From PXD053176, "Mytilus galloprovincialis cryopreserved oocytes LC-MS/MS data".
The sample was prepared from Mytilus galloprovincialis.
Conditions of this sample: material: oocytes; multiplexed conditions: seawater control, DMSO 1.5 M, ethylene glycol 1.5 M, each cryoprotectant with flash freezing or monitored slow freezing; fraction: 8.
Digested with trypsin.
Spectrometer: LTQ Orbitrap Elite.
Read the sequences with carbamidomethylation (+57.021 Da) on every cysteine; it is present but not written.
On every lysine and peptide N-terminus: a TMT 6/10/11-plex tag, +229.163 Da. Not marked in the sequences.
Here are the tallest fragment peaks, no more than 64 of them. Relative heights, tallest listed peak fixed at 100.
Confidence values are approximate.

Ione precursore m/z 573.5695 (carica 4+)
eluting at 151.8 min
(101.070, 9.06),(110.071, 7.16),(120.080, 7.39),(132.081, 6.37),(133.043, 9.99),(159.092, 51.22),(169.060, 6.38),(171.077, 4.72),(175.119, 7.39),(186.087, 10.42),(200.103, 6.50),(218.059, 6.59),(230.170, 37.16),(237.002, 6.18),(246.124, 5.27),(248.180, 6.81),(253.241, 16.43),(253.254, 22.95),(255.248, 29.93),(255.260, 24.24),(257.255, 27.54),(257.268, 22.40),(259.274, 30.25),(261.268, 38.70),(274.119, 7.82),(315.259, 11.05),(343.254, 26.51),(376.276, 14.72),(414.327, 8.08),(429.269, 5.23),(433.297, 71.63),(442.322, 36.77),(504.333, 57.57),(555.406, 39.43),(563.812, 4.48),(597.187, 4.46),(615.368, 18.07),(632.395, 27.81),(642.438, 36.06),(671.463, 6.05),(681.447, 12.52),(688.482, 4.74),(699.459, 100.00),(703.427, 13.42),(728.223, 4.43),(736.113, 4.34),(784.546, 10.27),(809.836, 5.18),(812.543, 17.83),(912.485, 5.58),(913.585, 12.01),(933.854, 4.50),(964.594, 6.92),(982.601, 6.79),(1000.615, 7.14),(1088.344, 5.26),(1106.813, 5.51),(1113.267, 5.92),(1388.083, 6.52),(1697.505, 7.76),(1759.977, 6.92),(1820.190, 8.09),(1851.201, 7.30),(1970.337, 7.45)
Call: LVLSGITSWGQGCAQAGK (prob. 0.99)
Elemental formula: C95[13C]8H169N25[15N]2O29S
Mass error: -0.9 ppm
Intensity explained: 64%
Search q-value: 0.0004
Order not fixed by the main ion series: W9-C13
Peak labels:
- immonium Q, 101.07
- immonium C(cam), 133.04
- immonium W, 159.09
- int(GQ), 186.09
- int(AQ), 200.10
- int(GC), 218.06
- whole tag, 230.17
- int(SW-28), 246.12
- int(SW), 274.12
- a1, 315.26
- b1, 343.25
- y1, 376.28
- a2, 414.33
- y2, 433.30
- b2, 442.32
- y3, 504.33
- b3, 555.41
- y4-17, 615.37
- y4, 632.40
- b4, 642.44
- a5, 671.46
- b5-18, 681.45
- b5, 699.46
- y5, 703.43
- a6, 784.55
- b6, 812.54
- b7, 913.59
- b8, 1000.62